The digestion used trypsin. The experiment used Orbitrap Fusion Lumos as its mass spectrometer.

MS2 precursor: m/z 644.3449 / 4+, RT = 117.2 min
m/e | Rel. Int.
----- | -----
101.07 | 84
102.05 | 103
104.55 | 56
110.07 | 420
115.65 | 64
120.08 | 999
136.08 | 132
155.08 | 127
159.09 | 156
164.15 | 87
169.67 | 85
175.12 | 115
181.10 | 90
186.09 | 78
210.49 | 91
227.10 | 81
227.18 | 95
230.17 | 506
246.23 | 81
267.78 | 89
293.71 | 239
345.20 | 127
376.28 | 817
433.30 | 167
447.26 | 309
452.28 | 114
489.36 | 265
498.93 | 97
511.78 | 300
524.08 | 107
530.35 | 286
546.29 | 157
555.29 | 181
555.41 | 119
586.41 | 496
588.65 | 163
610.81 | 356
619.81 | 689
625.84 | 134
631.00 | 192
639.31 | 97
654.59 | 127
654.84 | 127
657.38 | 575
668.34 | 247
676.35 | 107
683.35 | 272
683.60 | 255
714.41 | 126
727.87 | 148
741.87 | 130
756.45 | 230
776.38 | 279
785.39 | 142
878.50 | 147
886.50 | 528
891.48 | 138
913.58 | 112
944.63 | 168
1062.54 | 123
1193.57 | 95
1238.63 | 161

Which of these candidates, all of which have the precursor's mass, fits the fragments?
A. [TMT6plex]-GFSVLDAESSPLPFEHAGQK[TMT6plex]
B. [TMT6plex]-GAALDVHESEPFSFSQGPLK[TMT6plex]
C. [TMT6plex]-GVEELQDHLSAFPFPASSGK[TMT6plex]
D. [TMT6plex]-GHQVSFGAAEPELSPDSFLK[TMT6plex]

(B)
Matched b and y ions by option: 1 for A, 14 for B, 3 for C and 2 for D.

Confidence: 0.99
Ions assigned: immonium Q (101.07), immonium E (102.05), immonium H (110.07), immonium F (120.08), internal GP (155.08), internal QG (186.09), internal EP (227.10), whole tag (230.17), y3++ (293.71), y1 (376.28), b7++ (447.26), y2 (489.36), b8++ (511.78), b9-H2O++ (546.29), b9++ (555.29), y3 (586.41), b10-H2O++ (610.81), b10++ (619.81), b5 (657.38), b11++ (668.34), b12++ (741.87), b6 (756.45), b13-H2O++ (776.38), b13++ (785.39), b10 (1238.63)